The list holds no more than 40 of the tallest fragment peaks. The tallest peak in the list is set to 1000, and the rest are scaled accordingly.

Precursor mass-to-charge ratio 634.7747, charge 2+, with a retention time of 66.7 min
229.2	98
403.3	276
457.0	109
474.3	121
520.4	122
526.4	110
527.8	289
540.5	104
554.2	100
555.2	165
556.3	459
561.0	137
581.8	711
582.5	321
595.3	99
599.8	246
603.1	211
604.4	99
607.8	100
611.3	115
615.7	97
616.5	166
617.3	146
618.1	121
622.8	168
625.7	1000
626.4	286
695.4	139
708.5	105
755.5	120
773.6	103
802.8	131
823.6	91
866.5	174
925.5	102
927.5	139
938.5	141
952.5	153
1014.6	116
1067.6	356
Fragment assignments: 403.3 y3, 474.3 y4, 708.5 y6, 823.6 y7, 952.5 y8, 1067.6 y9, 866.5 b8, 604.4 y5-NH3, 582.5 y10-H2O^2+, 625.7 parent-H2O^2+
What it could be:
1. SNDEDSFAFAR[+10.0083], 99%
Modifications: a heavy SILAC label on R11
Chemical formula: C47[13C]6H75N11[15N]4O21
Monoisotopic mass: 1267.5345 Da
Mass error: +0.3 ppm
Bond coverage: 6 of 10
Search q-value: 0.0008
Taxon: Mus musculus
Measured neutral mass: 1267.535 Da

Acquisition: Taxon: Mus musculus. Experimental condition: strain: MIN6; material: cell lysate; treatment: RNA pull-down; bait: Pax6os1 (heavy) mixed with Slc16a1 3' UTR control (light). Proteolysis was carried out with trypsin. Instrument used: Orbitrap Fusion. Fragmentation used: CID. Fragments were measured at unit resolution, so match them within 0.5 m/z.